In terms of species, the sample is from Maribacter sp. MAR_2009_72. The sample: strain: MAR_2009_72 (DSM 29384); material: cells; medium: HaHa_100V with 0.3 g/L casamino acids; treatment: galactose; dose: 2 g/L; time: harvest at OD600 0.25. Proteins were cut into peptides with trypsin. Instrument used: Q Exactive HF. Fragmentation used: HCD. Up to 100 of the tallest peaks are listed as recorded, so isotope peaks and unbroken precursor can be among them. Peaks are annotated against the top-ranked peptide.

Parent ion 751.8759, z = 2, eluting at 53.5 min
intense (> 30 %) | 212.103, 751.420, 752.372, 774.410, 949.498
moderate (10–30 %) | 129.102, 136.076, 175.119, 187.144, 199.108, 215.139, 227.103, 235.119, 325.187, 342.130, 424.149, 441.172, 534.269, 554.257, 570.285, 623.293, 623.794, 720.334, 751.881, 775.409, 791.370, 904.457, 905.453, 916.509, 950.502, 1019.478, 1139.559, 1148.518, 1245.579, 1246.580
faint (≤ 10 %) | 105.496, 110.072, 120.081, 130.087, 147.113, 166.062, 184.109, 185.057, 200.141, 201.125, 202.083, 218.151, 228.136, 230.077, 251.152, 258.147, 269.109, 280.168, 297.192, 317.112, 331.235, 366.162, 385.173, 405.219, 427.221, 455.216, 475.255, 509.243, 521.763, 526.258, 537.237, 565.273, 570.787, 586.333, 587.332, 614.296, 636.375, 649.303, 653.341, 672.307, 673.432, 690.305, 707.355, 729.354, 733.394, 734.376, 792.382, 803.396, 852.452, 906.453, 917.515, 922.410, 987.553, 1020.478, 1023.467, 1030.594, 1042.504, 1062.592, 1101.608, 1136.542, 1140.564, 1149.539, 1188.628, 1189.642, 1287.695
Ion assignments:
  120.081 imm F
  129.102 y1-H2O
  130.087 y1-NH3
  147.113 y1
  202.083 a2
  230.077 b2
  325.187 int. PNI
  331.235 y3
  385.173 int. PSEA
  424.149 b4-NH3
  427.221 int. IPSE
  441.172 b4
  475.255 y9 2+
  537.237 b5-NH3
  554.257 b5
  636.375 y6
  720.334 b7-H2O
  751.881 precursor 2+
  852.452 y8
  949.498 y9
  950.502 y9 M+1
  1062.592 y10
Top candidate: DNPNIPSEASFAIK, probability 0.99
Molecular formula: C66H103N17O23; Monoisotopic mass: 1501.7413 Da; Error: -2.7 ppm; Explained intensity: 24%; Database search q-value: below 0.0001; Order not fixed by the main ion series: D1-N2, P3-N4, S7-E8, A9-F11, A12-I13